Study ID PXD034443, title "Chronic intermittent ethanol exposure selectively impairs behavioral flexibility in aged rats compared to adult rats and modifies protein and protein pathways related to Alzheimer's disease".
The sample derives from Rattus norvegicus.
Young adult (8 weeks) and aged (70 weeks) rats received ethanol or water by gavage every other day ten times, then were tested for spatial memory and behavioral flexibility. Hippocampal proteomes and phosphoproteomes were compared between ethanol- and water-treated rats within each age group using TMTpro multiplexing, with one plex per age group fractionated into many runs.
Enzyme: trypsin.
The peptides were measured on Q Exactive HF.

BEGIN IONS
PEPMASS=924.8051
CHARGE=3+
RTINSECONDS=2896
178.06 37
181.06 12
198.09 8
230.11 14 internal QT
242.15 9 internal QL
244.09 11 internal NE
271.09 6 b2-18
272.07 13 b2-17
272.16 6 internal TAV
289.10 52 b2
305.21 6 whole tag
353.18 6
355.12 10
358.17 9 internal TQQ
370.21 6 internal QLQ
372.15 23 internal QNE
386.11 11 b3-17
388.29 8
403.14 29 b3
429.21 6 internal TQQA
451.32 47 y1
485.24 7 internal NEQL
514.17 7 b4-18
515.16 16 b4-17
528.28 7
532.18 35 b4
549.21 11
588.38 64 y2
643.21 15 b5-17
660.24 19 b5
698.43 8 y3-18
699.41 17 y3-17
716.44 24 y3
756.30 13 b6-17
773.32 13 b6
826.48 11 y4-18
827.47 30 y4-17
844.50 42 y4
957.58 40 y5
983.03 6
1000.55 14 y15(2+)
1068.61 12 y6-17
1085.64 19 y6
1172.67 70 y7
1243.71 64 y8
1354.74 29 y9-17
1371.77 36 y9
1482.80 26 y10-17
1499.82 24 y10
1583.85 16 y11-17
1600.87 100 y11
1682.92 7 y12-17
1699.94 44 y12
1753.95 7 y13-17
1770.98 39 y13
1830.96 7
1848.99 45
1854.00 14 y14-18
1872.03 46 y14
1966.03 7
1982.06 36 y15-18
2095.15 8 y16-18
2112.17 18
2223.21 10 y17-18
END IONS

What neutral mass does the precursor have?
2771.393 Da, from (m/z − 1.00728) × 3.

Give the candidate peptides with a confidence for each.
C[Carbamidomethyl]QNEQLQTAVTQQASQIQQHK[TMTpro] (99%)

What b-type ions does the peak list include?
b2, b3, b4, b5 and b6.

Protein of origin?
General vesicular transport factor p115 (Uso1, P41542), residues 678 to 698.

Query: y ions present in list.
y1, y2, y3, y4, y5, y6, y7, y8, y9, y10, y11, y12, y13, y14 and y15.

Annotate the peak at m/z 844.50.
The peak at m/z 844.50 is assigned to y4, which represents the last 4 residues (QQHK), charge 1+.